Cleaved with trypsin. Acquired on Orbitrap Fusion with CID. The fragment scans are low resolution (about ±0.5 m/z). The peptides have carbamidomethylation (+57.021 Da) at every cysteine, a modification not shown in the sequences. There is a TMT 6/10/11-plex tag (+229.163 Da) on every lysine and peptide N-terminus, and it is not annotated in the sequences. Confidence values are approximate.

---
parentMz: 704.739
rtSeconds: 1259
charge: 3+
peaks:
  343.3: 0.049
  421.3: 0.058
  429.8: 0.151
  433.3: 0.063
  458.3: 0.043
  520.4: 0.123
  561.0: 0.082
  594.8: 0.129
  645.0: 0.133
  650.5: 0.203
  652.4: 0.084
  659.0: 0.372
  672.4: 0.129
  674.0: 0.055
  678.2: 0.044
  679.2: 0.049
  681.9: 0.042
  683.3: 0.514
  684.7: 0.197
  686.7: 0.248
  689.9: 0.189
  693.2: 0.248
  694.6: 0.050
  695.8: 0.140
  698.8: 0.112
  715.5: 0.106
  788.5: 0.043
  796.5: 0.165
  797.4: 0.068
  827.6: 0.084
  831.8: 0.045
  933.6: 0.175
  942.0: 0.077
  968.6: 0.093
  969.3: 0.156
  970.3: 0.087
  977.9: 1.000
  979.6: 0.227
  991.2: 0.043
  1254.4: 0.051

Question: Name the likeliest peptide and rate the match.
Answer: KRDNTNEIYSGK - almost certain

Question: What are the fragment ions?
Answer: y2 at 433.3, y4 at 683.3, y5 at 796.5, y9 at 1254.4, b3 2+ at 429.8, b6 2+ at 594.8, b7 2+ at 659.0, y3 or y7 2+ at 520.4, b8 2+ or a2 at 715.5, precursor-H2O 3+ at 698.8, y5 13C at 797.4

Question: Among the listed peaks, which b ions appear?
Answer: b3, b6 and b7.